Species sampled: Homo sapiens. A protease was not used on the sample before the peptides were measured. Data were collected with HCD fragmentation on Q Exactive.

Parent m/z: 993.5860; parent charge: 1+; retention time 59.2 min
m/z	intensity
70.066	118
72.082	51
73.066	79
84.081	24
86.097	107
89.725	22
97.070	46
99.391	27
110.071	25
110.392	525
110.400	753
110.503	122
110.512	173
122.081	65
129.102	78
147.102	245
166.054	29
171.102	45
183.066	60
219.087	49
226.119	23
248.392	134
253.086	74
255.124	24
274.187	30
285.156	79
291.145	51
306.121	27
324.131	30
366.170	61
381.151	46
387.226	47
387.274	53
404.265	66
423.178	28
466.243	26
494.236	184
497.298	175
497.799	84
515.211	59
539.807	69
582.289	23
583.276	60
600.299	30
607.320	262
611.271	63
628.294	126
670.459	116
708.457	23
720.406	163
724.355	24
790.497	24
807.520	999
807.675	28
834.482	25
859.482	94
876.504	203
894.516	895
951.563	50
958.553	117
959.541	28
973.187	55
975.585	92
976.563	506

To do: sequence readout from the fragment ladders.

The precursor has m/z 993.5860 and charge 1+, which gives a neutral mass of 992.579 Da.

y series read C-terminus first; origin at water plus a proton (19.018):
y2 274.187: +255.169 = maybe R + V; order not shown
y3 387.274: +113.087 = L/I
y? 670.459: +283.185 = a gap that this step does not resolve
y? 807.520: +137.061 = H
What remains between the final y ion and the whole peptide (MH+)? 186.07 = maybe W, or A + D, or E + G; order not shown

Here is the b series, read from the N-terminus and starting from a proton (1.007):
b? 324.131: +323.124 = maybe H + W; order not shown
b? 381.151: +57.020 = G
b? 494.236: +113.085 = L/I
b? 607.320: +113.084 = L/I
b? 720.406: +113.086 = L/I
b? 876.504: +156.098 = R
(MH+ - H2O) less the final b ion: 99.07 = V

Result: <186.07>HGLLLRV, incomplete where a mass is shown. L stands for leucine or isoleucine, which have the same mass.

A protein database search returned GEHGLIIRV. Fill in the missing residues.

186.07: GE, 186.064 by calculation
Total: 992.577 Da calculated, 992.579 Da from the precursor.

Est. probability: 0.99
Identified fragments: 274.187 y2 | 387.274 y3 | 670.459 y6 | 807.520 y7 | 324.131 b3 | 381.151 b4 | 494.236 b5 | 607.320 b6 | 720.406 b7 | 876.504 b8 | 790.497 y7-17 | 859.482 b8-17 | 466.243 a5 | 976.563 parent-17 | 72.082 immonium V | 86.097 immonium L/I | 110.071 immonium H